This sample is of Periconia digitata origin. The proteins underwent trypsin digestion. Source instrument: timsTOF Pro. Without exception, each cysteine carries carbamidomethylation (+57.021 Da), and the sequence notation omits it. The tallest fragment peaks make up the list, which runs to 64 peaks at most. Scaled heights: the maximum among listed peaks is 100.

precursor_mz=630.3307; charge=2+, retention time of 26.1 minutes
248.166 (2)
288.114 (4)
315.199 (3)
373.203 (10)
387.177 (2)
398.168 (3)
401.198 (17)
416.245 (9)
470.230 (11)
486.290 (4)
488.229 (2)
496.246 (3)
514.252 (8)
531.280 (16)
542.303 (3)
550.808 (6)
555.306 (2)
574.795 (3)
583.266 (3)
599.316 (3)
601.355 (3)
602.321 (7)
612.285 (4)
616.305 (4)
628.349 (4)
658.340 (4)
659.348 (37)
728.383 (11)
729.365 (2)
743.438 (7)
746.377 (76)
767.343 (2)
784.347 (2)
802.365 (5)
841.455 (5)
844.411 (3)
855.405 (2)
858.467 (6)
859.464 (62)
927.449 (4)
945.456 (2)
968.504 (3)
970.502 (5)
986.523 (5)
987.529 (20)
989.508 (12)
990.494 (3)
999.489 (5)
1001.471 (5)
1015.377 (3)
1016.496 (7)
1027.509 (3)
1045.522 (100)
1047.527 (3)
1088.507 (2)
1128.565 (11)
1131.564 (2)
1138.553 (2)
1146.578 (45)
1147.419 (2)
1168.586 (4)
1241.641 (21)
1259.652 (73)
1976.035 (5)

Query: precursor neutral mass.
The calculation (m/z − 1.00728) × 2 returns 1258.647 Da.

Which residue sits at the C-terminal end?
K = lysine.

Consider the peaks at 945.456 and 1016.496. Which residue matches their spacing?
With a residue mass of 71.037, alanine (A) matches the gap of 71.040.

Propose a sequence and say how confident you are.
LTGELSGWTAPK
Confidence in the match: 99%

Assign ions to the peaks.
288.114: internal TGE
315.199: y3
373.203: a4
401.198: b4
416.245: y4
514.252: y10-H2O 2+
602.321: y5
658.340: b7
659.348: y6
728.383: y7-H2O
729.365: y7-NH3
746.377: y7
841.455: y8-H2O
844.411: b8
859.464: y8
927.449: b9-H2O
945.456: b9
970.502: y9-H2O
1016.496: b10
1027.509: y10-H2O
1045.522: y10
1128.565: y11-H2O
1146.578: y11
1259.652: p

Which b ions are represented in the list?
b4, b7, b8, b9 and b10.

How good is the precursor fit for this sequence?
The calculated m/z is 630.3352, so the error is -7.1 ppm.

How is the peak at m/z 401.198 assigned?
Peak m/z 401.198 -> b4: the first 4 residues (LTGE), charge 1+.